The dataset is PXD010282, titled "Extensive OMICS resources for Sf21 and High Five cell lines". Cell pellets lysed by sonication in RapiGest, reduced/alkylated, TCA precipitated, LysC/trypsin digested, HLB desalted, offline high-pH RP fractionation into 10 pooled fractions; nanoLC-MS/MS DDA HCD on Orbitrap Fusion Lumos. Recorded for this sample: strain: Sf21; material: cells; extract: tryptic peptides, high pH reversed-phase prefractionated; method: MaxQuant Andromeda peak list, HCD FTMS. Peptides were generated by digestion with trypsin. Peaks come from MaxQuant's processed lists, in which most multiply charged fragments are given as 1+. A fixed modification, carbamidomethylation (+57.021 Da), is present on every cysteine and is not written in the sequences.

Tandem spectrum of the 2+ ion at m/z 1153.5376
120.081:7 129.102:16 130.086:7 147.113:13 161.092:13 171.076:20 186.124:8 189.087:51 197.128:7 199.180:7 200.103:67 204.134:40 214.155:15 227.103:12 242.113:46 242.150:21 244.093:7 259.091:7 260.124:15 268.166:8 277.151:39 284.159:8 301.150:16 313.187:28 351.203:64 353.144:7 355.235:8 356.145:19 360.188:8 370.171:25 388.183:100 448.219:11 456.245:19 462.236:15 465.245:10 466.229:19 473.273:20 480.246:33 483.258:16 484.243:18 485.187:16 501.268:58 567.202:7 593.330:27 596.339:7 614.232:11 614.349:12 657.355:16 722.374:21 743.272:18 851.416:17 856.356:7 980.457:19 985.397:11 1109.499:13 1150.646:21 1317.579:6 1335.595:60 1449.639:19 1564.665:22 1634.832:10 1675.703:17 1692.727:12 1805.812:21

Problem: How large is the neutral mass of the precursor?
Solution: 2305.061 Da, which is the difference m/z − 1.00728 multiplied by 2.

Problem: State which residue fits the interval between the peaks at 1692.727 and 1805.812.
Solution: Spacing 113.085 -> leucine or isoleucine (L/I), residue mass 113.084.

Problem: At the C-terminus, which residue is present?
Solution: Lysine, written K.

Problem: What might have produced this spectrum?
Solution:
1) STAQIIQDNPEEEEELEFGK [0.99]

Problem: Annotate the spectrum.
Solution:
| m/z | ion |
|---|---|
| 147.11 | y1 +K |
| 204.13 | y2 +G |
| 351.20 | y3 +F |
| 480.25 | y4 +E |
| 593.33 | y5 +L |
| 722.37 | y6 +E |
| 851.42 | y7 +E |
| 980.46 | y8 +E |
| 1109.50 | y9 +E |
| 1335.60 | y11 +PE |
| 1449.64 | y12 +N |
| 1564.67 | y13 +D |
| 1692.73 | y14 +Q |
| 1805.81 | y15 +I |
| 189.09 | b2 +ST |
| 260.12 | b3 +A |
| 388.18 | b4 +Q |
| 501.27 | b5 +I |
| 614.35 | b6 +I |
| 129.10 | y1-H2O |
| 130.09 | y1-NH3 |
| 186.12 | y2-H2O |
| 462.24 | y4-H2O |
| 1317.58 | y11-H2O |
| 1675.70 | y14-NH3 |
| 171.08 | b2-H2O |
| 242.11 | b3-H2O |
| 370.17 | b4-H2O |
| 483.26 | b5-H2O |
| 484.24 | b5-NH3 |
| 596.34 | b6-H2O |
| 161.09 | a2 |
| 360.19 | a4 |
| 473.27 | a5 |
| 200.10 | internal-AQ |
| 214.16 | internal-QI-CO |
| 227.10 | internal-PE |
| 242.15 | internal-QI |
| 244.09 | internal-QD |
| 259.09 | internal-EE |
| 301.15 | internal-TAQ |
| 313.19 | internal-AQI |
| 355.24 | internal-QII |
| 356.15 | internal-PEE |
| 485.19 | internal-PEEE |
| 614.23 | internal-PEEEE |
| 743.27 | internal-PEEEEE |
| 120.08 | immonium F |

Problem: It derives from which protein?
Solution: PRKCA-binding protein (LOC118279219, A0A9R0DVJ3, Spodoptera frugiperda), residues 443 to 462 (shared; other genes: 1).

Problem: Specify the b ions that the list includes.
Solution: b2, b3, b4, b5 and b6.

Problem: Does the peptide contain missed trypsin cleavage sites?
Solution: It has none.